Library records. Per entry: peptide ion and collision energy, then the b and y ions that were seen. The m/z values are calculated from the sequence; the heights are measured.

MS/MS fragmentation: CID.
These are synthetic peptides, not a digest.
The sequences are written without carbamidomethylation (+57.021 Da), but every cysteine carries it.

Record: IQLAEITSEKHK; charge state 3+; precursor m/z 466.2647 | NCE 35
242.150 31 b2
284.172 4 y2
355.234 6 b3
365.198 2 y6^2
412.267 3 y3
421.740 5 y7^2
486.261 3 y8^2
521.780 23 y9^2
555.314 2 b5
578.322 100 y10^2
625.841 3 b11^2
628.341 2 y5
642.351 37 y11^2
668.398 1 b6
729.389 2 y6

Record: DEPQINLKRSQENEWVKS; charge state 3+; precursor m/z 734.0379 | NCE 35
234.145 7 y2
245.077 3 b2
519.293 7 y4
583.272 7 b5
631.810 7 y10^2
655.347 3 b11^2
695.857 37 y11^2
719.868 7 b12^2
752.399 3 y12^2
809.421 27 y13^2
810.399 13 b7
841.411 13 b14^2
865.963 30 y14^2
929.992 13 y15^2
934.450 17 b15^2
978.518 100 y16^2
983.984 93 b16^2
1048.032 7 b17^2

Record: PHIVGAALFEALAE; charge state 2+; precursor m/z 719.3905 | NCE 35
219.098 3 y2
235.119 3 b2
332.182 3 y3
348.203 8 b3
403.219 3 y4
447.271 8 b4
453.763 2 b9^2
504.293 5 b5
518.285 18 b10^2
532.261 15 y5
553.803 100 b11^2
575.330 24 b6
610.345 51 b12^2
645.864 63 b13^2
646.367 75 b7
670.864 3 y13^2
679.330 14 y6
759.451 23 b8
792.414 5 y7
863.451 5 y8
906.520 19 b9
934.488 1 y9
991.509 6 y10
1035.562 14 b10
1090.578 3 y11
1106.599 32 b11
1219.683 17 b12
1290.720 3 b13

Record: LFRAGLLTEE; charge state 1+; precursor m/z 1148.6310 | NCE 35
417.261 9 b3
488.298 3 b4
545.319 2 b5
658.404 6 b6
732.377 2 y7
771.488 8 b7
872.535 11 b8
888.479 16 y8
1001.578 100 b9
1035.547 7 y9

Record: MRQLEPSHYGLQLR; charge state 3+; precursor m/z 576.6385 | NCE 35
175.119 3 y1
288.149 5 b2
329.671 1 b5^2
375.219 3 y6^2
378.197 3 b6^2
416.207 10 b3
421.713 5 b7^2
443.748 35 y7^2
487.264 8 y8^2
490.243 56 b8^2
529.292 17 b4
535.791 86 y9^2
571.774 5 b9^2
586.367 84 y5
600.312 13 y10^2
656.827 6 b11^2
658.334 80 b5
720.883 16 y12^2
749.430 100 y6
755.387 4 b6
777.398 11 b13^2
842.419 33 b7
886.489 9 y7
973.521 2 y8
979.478 8 b8
1070.574 3 y9

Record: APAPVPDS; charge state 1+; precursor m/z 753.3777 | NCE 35
240.134 2 b3
318.130 87 y3
337.187 6 b4
417.198 2 y4
436.255 100 b5
514.251 95 y5
585.288 23 y6
648.335 29 b7
682.341 12 y7

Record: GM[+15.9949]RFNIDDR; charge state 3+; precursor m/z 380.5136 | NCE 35
175.119 4 y1
181.086 2 b3^2
203.090 2 y3^2
205.064 2 b2
259.632 12 y4^2
290.146 22 y2
311.642 14 b5^2
316.654 2 y5^2
361.165 11 b3
368.184 30 b6^2
405.173 100 y3
425.697 8 b7^2
468.238 18 y7^2
483.211 3 b8^2
508.234 5 b4
518.257 30 y4
541.756 2 y8^2
622.277 10 b5
632.300 5 y5

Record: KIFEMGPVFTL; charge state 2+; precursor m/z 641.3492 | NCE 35
233.150 22 y2
242.186 1 b2
380.218 18 y3
389.255 10 b3
518.297 22 b4
525.278 5 b9^2
576.339 100 y5
633.361 32 y6
649.338 18 b5
706.359 6 b6
764.401 15 y7
803.412 2 b7
893.444 13 y8
902.480 53 b8
1040.512 6 y9
1049.549 47 b9
1150.597 9 b10

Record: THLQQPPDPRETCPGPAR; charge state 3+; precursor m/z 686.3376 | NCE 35
239.114 2 b2
329.160 2 y6^2
352.198 2 b3
480.257 1 b4
570.783 100 y10^2
608.315 7 b5
725.349 6 y13^2
789.378 2 y14^2
853.407 3 y15^2
909.949 12 y16^2
917.448 28 b8
1140.558 1 y10

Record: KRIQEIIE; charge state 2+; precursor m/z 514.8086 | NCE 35
148.060 2 y1
261.145 22 y2
285.203 2 b2
328.198 1 b5^2
374.229 1 y3
384.740 40 b6^2
398.287 3 b3
441.282 100 b7^2
450.761 4 y7^2
503.271 2 y4
526.346 5 b4
655.389 11 b5
768.473 54 b6
881.557 15 b7
900.515 2 y7

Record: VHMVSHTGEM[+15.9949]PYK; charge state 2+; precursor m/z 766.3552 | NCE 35
237.135 31 b2
368.175 85 b3
396.695 4 b7^2
407.229 27 y3
467.243 27 b4
554.276 38 b5
563.244 12 b10^2
611.771 4 b11^2
648.292 69 y11^2
683.307 4 y5
691.334 23 b6
693.302 31 b12^2
716.821 50 y12^2
740.328 35 y6
792.382 19 b7
841.376 42 y7
978.435 92 y8
1065.467 100 y9
1125.482 46 b10
1164.535 58 y10
1295.576 81 y11
1385.598 8 b12